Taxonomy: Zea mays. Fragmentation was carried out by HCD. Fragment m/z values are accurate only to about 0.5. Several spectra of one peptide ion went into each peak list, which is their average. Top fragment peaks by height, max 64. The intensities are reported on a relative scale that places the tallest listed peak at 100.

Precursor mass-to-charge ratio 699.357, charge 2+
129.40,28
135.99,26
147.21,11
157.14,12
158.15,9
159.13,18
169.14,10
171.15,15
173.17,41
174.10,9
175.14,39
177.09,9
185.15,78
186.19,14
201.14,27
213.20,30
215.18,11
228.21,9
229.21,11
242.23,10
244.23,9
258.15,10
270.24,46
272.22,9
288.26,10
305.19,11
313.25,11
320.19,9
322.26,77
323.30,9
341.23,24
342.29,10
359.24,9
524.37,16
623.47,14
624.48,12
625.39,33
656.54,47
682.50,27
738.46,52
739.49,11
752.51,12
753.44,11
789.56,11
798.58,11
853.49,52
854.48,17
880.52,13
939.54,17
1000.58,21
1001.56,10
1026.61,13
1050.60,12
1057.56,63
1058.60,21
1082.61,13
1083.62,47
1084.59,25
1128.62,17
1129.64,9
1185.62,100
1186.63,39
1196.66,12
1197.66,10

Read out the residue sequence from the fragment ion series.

Given a precursor m/z of 699.357 and a charge of 2+, the neutral mass equals 1396.699 Da.

y-ion series, C-terminus onward, starting at 19.018 (water plus a proton):
y1 175.14: +156.12 = R
y2 322.26: +147.12 = F
y4 524.37: +202.11 = a gap (could be A + M, or C + V, or D + S, or T + T, in either order)
y5 625.39: +101.02 = T
y6 738.46: +113.07 = L/I
y7 853.49: +115.03 = D
y8 1000.58: +147.09 = F
y9 1057.56: +56.98 = G
y10 1128.62: +71.06 = A
y11 1185.62: +57.00 = G
Delta (MH+ - last y): 212.09 = a gap (could be D + P, or L/I + V, in either order)

In the b series, reading runs from the N-terminus and begins at a proton (1.007):
b2 213.20: +212.19 = a gap (could be D + P, or L/I + V, in either order)
b3 270.24: +57.04 = G
b4 341.23: +70.99 = A

Combined: {212.19}GAGFDLT{202.11}FR. These steps give only the mass of each gap. I and L are not distinguished.

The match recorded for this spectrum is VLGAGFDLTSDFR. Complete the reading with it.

212.19: VL, 212.152 by calculation
202.11: SD, 202.059 by calculation
Its calculated mass is 1396.699 Da, and the precursor gives 1396.699.

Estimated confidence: very strong, 99%
Fragment assignments:
y1-H2O+ 157.14
y1+ 175.14
a2+ 185.15
b2+ 213.20
a3+ 242.23
b3+ 270.24
y2-NH3+ 305.19
a4+ 313.25
y2+ 322.26
b4+ 341.23
y4+ 524.37
y5+ 625.39
y6+ 738.46
y6+ iso1 739.49
y7+ 853.49
y7+ iso1 854.48
y8+ 1000.58
y8+ iso1 1001.56
y9+ 1057.56
y10+ 1128.62
y10+ iso1 1129.64
y11+ 1185.62
y11+ iso1 1186.63